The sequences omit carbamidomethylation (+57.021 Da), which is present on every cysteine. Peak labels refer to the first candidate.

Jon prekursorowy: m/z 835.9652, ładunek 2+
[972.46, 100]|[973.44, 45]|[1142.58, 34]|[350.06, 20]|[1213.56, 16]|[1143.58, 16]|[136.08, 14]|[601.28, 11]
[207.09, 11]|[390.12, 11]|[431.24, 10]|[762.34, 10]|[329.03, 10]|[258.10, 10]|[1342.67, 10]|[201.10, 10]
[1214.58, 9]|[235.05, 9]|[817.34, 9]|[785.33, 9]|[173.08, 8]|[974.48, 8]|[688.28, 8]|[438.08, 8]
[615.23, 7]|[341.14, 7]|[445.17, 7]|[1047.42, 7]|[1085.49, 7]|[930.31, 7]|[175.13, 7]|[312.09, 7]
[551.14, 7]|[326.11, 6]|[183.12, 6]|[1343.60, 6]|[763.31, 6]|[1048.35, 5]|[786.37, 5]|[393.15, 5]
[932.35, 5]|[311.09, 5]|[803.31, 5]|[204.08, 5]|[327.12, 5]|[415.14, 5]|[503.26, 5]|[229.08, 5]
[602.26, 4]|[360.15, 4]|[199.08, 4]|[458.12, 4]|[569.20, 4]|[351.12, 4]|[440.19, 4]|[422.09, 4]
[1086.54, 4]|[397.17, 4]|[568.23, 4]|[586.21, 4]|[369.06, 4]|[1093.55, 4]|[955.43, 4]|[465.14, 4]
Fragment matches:
175.13: y(1) +R
445.17: y(4) +AQA
615.23: y(6) +GI
762.34: y(7) +F
438.08: y(8)^2 +I
972.46: y(9) +P
1142.58: y(11) +GL
1213.56: y(12) +A
1342.67: y(13) +E
201.10: b(2) +SL
329.03: b(3) +Q
458.12: b(4) +E
586.21: b(6) +AG
229.08: y(2)-17
955.43: y(9)-17
183.12: b(2)-18
311.09: b(3)-18
312.09: b(3)-17
440.19: b(4)-18
568.23: b(6)-18
569.20: b(6)-17
173.08: a(2)
763.31: y(7)+i
973.44: y(9)+i
1143.58: y(11)+i
1214.58: y(12)+i
1343.60: y(13)+i
Likeliest peptide: SLQEAGLPIFGIAQAR [secure]
Mods: none; Bonds covered: 11 of 15; Protein match: Daunorubicin resistance ABC transporter ATPase subunit (Tery_4160, Q10X58); Protein's organism: Trichodesmium erythraeum; Observed mass: 1669.916 Da; Residues whose order the peaks leave open: S1-L2, G11-I12, A13-A15

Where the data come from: The specimen is from Trichodesmium erythraeum IMS101. Conditions of this sample: strain: IMS101. The protease used was trypsin. Run on Orbitrap Fusion. Fragment m/z values are accurate only to about 0.5.